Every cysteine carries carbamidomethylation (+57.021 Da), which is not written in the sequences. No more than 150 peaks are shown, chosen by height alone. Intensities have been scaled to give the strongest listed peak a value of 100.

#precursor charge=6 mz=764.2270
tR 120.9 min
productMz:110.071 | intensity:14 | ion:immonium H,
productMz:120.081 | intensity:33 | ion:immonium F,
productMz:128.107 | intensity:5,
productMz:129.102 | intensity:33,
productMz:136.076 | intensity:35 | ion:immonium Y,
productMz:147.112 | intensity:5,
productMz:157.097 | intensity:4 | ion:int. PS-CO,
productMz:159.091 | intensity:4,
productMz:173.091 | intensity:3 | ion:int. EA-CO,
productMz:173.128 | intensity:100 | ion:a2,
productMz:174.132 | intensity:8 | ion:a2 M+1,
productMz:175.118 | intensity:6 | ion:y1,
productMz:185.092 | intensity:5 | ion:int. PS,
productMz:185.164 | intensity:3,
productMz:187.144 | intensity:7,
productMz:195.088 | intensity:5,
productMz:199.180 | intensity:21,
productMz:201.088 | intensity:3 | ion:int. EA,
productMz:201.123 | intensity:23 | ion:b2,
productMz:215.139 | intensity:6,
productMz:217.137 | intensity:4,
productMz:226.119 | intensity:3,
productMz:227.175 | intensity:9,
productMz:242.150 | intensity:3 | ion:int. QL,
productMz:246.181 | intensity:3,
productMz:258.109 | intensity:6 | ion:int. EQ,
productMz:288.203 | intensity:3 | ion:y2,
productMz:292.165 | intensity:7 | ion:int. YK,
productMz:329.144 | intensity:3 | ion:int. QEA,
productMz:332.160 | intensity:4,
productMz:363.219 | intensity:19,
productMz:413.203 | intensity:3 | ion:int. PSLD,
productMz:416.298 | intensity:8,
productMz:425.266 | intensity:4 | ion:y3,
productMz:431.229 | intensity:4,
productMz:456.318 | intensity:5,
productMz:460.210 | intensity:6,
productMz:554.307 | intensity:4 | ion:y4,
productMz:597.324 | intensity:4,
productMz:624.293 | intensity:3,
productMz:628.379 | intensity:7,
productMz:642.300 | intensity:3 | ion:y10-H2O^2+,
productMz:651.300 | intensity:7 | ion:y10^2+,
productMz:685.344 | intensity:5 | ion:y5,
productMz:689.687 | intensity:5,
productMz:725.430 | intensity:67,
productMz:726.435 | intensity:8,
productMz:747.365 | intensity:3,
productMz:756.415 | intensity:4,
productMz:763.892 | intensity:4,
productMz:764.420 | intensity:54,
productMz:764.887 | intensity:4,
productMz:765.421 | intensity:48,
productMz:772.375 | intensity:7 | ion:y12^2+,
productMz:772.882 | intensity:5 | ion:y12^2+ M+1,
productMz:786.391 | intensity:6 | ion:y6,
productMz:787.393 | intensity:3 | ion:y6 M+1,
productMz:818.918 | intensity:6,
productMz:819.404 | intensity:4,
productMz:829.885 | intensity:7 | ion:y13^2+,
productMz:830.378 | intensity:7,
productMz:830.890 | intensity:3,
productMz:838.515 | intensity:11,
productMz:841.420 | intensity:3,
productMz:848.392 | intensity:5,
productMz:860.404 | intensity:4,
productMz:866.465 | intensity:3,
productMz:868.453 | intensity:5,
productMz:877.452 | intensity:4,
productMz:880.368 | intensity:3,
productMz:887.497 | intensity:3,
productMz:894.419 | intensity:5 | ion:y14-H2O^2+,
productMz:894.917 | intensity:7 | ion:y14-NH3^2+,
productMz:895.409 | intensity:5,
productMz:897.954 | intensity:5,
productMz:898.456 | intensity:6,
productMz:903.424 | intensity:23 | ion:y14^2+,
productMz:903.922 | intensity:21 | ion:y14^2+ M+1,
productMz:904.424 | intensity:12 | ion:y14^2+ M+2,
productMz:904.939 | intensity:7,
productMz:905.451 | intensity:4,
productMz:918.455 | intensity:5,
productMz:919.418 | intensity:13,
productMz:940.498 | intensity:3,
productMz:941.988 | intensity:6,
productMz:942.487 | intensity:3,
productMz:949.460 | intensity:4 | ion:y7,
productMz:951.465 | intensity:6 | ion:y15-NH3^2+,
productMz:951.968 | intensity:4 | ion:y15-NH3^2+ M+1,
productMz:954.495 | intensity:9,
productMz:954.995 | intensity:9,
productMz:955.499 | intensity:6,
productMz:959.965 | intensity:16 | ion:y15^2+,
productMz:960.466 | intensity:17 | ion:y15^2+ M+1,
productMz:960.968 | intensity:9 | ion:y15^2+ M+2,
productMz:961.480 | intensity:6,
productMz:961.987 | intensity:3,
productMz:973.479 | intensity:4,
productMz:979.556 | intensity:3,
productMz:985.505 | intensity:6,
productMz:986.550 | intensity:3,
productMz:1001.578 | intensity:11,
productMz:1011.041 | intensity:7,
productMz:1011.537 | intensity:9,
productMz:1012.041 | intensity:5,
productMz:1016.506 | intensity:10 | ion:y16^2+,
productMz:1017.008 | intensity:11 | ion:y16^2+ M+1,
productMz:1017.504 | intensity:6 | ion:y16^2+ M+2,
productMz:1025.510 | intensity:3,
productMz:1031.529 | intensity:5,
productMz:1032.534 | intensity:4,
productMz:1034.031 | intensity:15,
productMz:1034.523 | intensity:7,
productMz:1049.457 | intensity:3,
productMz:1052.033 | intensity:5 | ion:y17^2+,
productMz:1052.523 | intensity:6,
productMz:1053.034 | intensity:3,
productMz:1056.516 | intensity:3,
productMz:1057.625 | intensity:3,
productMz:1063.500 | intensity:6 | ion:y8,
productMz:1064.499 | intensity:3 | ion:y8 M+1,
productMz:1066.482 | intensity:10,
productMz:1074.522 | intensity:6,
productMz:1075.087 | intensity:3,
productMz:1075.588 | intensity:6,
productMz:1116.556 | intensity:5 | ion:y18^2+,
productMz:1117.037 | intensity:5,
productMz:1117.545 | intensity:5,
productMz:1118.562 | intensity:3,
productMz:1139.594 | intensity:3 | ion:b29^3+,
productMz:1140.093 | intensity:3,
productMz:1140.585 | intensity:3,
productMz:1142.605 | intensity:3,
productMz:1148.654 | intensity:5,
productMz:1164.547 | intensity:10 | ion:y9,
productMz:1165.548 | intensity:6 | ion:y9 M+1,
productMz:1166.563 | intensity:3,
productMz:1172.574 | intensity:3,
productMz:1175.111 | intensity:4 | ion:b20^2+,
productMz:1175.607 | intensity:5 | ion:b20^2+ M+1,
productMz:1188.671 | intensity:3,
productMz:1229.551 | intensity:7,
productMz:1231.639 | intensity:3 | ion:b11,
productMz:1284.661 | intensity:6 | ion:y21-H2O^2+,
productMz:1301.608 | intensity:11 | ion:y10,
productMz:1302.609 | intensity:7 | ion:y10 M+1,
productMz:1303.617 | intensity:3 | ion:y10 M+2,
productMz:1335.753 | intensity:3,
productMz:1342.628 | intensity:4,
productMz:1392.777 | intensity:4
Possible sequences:
* SIVDYKPSLDLLEQQHQLIQEALIFDNKHTNYTMEHIR (high)
Modifications: none | Chemical formula: C204H319N55O63S | Calculated mass: 4579.3169 Da | Mass error: +0.3 ppm | Intensity explained: 44% | Backbone bonds with an ion: 19 of 37 | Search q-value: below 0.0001 | From protein: Alpha-actinin-4 (Actn4, P57780) | Protein's organism: Mus musculus | Measured neutral mass: 4579.318 Da
Another precursor seems to contribute: LLPSFVSSENAFYLPPDLRK, 3+, precursor 765.08. Ions: y1 (147.112); b2 (227.175); y3 (416.298); y5 (628.379); y6 (725.430); y7 (838.515); y8 (1001.578)

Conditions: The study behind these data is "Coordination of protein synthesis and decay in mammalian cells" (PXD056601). The sample was prepared from Mus musculus. The study asks how changes in global protein synthesis rates alter protein degradation and dilution rates in mammalian cells. It combines live-cell imaging and modelling with label-free proteomics of mouse fibroblasts (NIH/3T3) and mouse embryonic stem cells (CGR8) treated with cycloheximide or DMSO vehicle. The proteins were cleaved with trypsin. The instrument was Orbitrap Exploris 480, and the fragmentation method was HCD.